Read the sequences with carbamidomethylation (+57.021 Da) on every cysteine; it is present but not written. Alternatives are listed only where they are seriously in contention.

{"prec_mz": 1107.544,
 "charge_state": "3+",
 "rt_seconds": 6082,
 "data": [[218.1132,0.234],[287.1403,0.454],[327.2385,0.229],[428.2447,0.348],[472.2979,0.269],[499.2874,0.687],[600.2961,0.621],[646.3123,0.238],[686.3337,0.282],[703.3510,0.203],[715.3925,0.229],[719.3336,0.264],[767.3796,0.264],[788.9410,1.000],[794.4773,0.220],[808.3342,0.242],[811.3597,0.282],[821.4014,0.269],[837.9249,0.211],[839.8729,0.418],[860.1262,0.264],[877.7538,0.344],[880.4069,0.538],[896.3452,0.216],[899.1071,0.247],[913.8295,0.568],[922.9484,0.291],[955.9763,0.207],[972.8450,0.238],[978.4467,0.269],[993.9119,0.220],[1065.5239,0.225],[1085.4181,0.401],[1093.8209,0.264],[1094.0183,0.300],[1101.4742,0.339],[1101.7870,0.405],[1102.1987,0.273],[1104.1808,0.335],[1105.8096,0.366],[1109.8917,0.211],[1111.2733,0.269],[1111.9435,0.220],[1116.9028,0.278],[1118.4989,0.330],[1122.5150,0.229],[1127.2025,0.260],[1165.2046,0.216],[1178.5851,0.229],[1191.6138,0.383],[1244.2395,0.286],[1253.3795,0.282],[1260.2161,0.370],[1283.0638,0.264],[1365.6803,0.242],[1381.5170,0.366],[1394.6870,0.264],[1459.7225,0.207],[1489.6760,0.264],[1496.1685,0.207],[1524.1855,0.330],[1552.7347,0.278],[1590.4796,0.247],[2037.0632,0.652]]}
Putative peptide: ATNVLSDTTVAAM[+15.9949]TYAGILQDQVYHIFYQA [0.60] / none of these [0.40]
Neutral mass: 3319.610 Da
Labelled peaks: 218.1132 is y2, 287.1403 is b3, 499.2874 is b5, 955.9763 is y16-H2O^2+, 1459.7225 is y26-NH3^2+

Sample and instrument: Cleavage enzyme: trypsin. These spectra were measured on timsTOF Pro.